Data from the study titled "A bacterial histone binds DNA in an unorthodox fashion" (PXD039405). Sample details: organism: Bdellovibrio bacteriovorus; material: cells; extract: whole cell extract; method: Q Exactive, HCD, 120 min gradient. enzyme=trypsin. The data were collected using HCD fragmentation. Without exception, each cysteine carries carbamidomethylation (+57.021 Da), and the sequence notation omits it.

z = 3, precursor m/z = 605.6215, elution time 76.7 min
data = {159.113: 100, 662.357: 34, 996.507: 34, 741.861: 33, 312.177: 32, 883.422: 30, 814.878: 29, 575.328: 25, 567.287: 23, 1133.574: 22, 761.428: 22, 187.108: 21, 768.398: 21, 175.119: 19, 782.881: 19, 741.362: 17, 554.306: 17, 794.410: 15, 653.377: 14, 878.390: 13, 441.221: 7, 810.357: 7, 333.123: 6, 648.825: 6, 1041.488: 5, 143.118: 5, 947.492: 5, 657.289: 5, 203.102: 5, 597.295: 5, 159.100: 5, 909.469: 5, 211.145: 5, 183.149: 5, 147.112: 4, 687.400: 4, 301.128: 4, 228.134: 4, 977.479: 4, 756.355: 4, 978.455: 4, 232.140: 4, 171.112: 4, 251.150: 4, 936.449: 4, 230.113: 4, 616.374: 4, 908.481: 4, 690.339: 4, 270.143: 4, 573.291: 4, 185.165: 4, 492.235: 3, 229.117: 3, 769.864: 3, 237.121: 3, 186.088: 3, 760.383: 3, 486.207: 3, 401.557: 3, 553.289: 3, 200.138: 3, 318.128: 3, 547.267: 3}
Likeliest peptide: SVM[Oxidation]GQYHLDDVLEHR - secure
Elemental formula: C77H119N23O26S; Mass error: +0.5 ppm; Explained intensity: 61%; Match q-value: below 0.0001; Observed mass: 1813.843 Da; Stretches of unproven order: S1-V2, G4-Q5
Assigned peaks:
y1: 175.12
y2: 312.18
y3: 441.22
y4: 554.31
y5: 653.38
y6: 768.40
y7: 883.42
y8: 996.51
y9: 1133.57
y9^2: 567.29
y10^2: 648.83
y12^2: 741.36
y13^2: 814.88
b2: 187.11
y13-CH4SO^2: 782.88
b3-CH4SO: 270.14
a2: 159.11
GQ internal: 186.09
LD internal: 229.12
HL internal: 251.15
YH internal: 301.13
M[Oxidation]GQ internal: 333.12
GQYH internal: 486.21